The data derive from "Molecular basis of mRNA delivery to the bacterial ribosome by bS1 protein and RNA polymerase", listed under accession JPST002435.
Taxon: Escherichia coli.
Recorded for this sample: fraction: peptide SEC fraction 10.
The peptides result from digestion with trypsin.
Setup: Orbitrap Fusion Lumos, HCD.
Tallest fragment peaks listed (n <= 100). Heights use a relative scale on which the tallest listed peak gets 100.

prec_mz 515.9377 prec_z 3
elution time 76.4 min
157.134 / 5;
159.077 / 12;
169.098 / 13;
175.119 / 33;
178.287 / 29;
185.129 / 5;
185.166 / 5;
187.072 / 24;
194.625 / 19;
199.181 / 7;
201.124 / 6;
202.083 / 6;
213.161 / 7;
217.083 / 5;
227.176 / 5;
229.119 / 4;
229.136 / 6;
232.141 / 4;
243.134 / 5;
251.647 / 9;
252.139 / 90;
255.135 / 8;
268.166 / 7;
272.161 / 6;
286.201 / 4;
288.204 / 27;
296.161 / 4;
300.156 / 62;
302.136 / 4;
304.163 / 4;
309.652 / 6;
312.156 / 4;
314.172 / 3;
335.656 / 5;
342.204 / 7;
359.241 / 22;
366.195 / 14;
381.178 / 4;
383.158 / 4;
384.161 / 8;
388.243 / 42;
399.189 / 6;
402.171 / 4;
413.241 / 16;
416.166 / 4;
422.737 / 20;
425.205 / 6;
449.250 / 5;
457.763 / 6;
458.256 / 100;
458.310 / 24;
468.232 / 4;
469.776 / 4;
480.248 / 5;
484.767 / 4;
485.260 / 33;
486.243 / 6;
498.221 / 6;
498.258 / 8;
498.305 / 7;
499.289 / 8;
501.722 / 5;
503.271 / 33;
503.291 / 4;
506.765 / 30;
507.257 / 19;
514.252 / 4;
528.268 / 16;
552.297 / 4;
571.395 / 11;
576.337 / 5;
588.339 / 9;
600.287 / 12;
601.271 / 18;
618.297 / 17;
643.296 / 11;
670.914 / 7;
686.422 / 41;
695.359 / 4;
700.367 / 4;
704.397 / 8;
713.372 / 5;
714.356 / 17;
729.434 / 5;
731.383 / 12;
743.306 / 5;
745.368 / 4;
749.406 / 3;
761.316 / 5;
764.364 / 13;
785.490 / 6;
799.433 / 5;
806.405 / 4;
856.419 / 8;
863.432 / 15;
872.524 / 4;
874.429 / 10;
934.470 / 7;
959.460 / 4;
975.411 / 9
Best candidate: EALEAC(cam)SVDLVALR - 99%
Modifications: carbamidomethylation on C6
Precursor error: +2.9 ppm
Explained intensity: 18%
Bonds covered: 11 of 13
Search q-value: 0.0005
From protein: ATP-dependent Clp protease ATP-binding subunit ClpA (clpA, P0ABI1)
Species: Escherichia coli
Precursor neutral mass: 1544.791 Da
Peak labels: y1 (175.119); y5^2 (286.201); y2 (288.204); b3-H2O (296.161); b3 (314.172); y3 (359.241); b4-H2O (425.205); y4 (458.310); b5 (514.252); y10^2 (552.297); y5 (571.395); y6 (686.422); y13-NH3^2 (700.367); b7-H2O (743.306); b7 (761.316); y7 (785.490); y8 (872.524); b9 (975.411)